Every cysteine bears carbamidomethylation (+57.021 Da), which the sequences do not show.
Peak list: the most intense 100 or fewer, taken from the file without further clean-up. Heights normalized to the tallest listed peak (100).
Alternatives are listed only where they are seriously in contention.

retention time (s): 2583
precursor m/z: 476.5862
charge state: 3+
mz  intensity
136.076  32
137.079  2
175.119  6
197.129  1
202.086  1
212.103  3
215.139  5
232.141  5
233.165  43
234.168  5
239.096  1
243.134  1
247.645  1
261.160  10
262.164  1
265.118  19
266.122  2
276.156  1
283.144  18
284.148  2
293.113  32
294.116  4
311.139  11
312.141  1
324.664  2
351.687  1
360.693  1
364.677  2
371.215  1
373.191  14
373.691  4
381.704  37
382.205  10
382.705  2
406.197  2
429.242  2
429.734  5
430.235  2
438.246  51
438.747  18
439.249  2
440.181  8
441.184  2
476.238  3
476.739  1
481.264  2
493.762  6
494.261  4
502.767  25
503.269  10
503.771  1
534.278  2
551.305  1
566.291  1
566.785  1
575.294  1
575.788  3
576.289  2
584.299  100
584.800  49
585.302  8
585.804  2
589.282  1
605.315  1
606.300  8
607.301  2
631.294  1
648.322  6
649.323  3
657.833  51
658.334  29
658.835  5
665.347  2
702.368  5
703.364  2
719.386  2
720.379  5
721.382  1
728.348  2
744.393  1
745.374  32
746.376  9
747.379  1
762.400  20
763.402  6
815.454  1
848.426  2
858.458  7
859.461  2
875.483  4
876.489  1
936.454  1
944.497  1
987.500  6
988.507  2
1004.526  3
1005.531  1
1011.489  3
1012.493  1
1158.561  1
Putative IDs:
1. EYLFKVCARNK - strong
Mods: only the fixed ones | Formula: C64H102N18O17S | Calculated mass: 1426.7391 Da | Intensity explained: 51% | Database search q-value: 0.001 | Species: Homo sapiens | Precursor neutral mass: 1426.737 Da
Peak identities: 584.299: b9++, 438.246: y7++, 584.800: b9++ 13C, 233.165: int LF-CO, 293.113: b2, 136.076: Imm-Y, 265.118: a2, 438.747: y7++ 13C, 261.160: int LF, 585.302: b9++ 13C2, 858.458: y7-NH3, 648.322: y5, 429.734: y7-NH3++, 234.168: int LF-CO 13C, 294.116: b2 13C, 875.483: y7, 1011.489: b8, 649.323: y5 13C, 575.788: b9-NH3++, 859.461: y7-NH3 13C, 324.664: y5++, 439.249: y7++ 13C2, 406.197: b3, 266.122: a2 13C, 137.079: Imm-Y 13C, 585.804: b9++ 13C3, 576.289: b9-NH3++ 13C, 430.235: y7-NH3++ 13C, 1012.493: b8 13C, 575.294: b9-H2O++, 262.164: int LF 13C, 876.489: y7 13C, 631.294: y5-NH3

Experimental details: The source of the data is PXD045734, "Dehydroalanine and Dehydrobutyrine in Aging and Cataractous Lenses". Organism(s): Homo sapiens. Sample conditions: material: lens fiber cells; extract: urea-insoluble fraction; lens region: outer nucleus. The protein sample was treated with trypsin for digestion. Precursors were fragmented using HCD; instrument: Q Exactive.